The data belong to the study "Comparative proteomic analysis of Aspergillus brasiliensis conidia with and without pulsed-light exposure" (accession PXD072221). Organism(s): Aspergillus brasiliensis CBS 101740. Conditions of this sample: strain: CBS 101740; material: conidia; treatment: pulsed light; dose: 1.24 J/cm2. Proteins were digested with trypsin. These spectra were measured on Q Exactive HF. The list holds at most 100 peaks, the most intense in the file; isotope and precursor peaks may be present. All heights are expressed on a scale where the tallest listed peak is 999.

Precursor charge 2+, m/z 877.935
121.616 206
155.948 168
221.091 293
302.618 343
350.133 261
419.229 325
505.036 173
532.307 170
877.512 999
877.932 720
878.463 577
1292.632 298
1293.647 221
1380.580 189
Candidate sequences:
* YGEITSATLSRDQEGK	0.60
Precursor neutral mass: 1753.855 Da
What each peak is:
- precursor 2+, 877.932
- y12, 1292.632
- b2, 221.091
- b3, 350.133